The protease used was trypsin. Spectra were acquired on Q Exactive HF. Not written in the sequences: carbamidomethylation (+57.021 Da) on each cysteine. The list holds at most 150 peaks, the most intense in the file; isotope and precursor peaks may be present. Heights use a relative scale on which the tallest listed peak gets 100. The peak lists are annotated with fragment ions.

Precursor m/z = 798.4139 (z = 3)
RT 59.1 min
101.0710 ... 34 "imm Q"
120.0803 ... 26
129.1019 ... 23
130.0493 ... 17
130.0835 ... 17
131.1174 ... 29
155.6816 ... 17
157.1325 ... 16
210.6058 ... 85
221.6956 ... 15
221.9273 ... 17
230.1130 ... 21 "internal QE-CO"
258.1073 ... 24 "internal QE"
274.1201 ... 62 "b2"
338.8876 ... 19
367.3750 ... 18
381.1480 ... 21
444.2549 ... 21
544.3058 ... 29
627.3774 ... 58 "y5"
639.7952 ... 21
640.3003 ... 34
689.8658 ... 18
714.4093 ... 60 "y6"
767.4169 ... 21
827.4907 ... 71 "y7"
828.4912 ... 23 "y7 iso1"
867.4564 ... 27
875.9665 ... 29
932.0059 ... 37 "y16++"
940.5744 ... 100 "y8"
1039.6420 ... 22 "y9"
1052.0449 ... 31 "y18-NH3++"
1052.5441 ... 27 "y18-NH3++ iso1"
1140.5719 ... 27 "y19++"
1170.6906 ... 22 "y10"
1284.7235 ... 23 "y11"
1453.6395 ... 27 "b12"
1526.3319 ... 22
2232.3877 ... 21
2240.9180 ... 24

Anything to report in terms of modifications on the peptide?
No, there is none to report.

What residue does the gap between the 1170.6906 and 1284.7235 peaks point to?
The separation is 114.0329, consistent with asparagine (N) at residue mass 114.0429.

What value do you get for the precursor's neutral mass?
From (m/z − 1.00728) × 3 we get 2392.220 Da.

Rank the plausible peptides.
  LCQELAEQHNMVIISPILER | secure

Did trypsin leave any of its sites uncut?
No missed cleavages.

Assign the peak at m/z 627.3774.
The peak at m/z 627.3774 comes from y5, that is, the last 5 residues (PILER), charge 1+.

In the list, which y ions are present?
y5, y6, y7, y8, y9, y10, y11, y16 and y19.